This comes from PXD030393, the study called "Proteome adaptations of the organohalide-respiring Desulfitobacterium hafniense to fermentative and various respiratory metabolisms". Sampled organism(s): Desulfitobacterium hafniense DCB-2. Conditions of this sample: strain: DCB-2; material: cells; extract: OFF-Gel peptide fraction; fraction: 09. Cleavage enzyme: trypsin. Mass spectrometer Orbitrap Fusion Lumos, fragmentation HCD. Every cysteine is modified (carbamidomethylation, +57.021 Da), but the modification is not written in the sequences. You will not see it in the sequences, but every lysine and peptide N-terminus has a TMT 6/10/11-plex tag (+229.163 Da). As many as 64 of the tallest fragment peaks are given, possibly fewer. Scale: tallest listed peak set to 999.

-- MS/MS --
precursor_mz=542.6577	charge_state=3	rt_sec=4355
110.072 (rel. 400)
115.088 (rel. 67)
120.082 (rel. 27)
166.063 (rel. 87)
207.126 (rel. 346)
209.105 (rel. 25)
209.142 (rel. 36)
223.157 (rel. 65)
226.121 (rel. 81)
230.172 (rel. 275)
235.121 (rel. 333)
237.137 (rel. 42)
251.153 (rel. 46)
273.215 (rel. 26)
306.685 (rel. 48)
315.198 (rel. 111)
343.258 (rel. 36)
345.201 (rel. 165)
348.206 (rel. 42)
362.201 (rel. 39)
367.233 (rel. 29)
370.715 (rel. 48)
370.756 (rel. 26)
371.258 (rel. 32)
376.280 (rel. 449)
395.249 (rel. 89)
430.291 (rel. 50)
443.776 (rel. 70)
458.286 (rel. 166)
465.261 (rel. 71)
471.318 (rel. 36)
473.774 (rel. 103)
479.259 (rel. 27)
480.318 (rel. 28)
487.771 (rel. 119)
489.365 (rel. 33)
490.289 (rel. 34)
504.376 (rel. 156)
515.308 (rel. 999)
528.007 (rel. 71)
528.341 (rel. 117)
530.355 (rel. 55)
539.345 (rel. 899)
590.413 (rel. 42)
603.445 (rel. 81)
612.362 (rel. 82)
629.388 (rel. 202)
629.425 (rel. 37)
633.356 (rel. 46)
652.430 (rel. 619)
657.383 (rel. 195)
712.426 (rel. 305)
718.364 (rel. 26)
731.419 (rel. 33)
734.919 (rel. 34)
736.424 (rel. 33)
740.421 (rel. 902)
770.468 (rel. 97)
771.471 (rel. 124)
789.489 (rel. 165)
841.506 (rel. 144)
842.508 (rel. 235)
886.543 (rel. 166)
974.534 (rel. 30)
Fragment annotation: 376.280 [y_1 +K] | 539.345 [y_2 +Y] | 652.430 [y_3 +I] | 789.489 [y_4 +H] | 395.249 [y_4^2] | 886.543 [y_5 +P] | 443.776 [y_5^2] | 345.201 [b_1 +D] | 458.286 [b_2 +L] | 515.308 [b_3 +G] | 612.362 [b_4 +P] | 740.421 [b_5 +Q] | 974.534 [b_7 +PH] | 487.771 [b_7^2] | 479.259 [b_7-NH3^2] | 430.291 [a_2] | 712.426 [a_5] | 207.126 [int. PH-CO] | 223.157 [int. HI-CO] | 226.121 [int. PQ] | 235.121 [int. PH] | 251.153 [int. HI] | 348.206 [int. PHI] | 110.072 [imm H] | 230.172 [tag ion]
Putative peptide: DLGPQPHIYK - firm
Elemental formula: C70[13C]8H122N16[15N]2O19
Calculated monoisotopic mass: 1624.9343 Da
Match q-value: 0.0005
Source protein: Amino acid permease-associated region (Dhaf_2592, B8FVB0)
Taxon: Desulfitobacterium hafniense
Neutral mass: 1624.951 Da
Order not shown by the fragments: none